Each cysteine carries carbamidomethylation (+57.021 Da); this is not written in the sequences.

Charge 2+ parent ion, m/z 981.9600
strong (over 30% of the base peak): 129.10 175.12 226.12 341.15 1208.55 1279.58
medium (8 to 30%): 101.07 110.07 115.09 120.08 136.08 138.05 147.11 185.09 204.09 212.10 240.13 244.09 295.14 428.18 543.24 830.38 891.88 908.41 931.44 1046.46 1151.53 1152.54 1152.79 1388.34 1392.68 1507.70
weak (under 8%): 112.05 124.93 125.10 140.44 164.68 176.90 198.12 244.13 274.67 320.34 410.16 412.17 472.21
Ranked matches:
#1 AASPQDLAGGYTSSLACHR isolated at M+1, probability 0.90
Theoretical neutral mass: 1960.9061 Da; Matched intensity: 66%; Backbone bonds with an ion: 9 of 18; Stretches of unproven order: A1-Q5, G10-Y11, T12-L15, C17-H18
Explained peaks: 101.07 = imm Q, 110.07 = imm H, 115.09 = a2, 136.08 = imm Y, 175.12 = y1, 185.09 = internal-SP, 198.12 = internal-PQ-CO, 212.10 = b3-H2O, 226.12 = internal-PQ, 244.09 = internal-QD, 341.15 = internal-PQD, 428.18 = internal-SPQD, 472.21 = y3, 543.24 = y4, 931.44 = y8, 1151.53 = y10, 1152.54 = y10 isotope, 1208.55 = y11, 1279.58 = y12, 1392.68 = y13, 1507.70 = y14

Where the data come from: The sample is from Homo sapiens. Conditions of this sample: material: primary fibroblasts; treatment: untreated control; extract: nuclear protein fraction; method: LC-MS/MS Q Exactive, data-dependent, label-free. Protease for the digest: trypsin. The spectra were recorded with HCD fragmentation.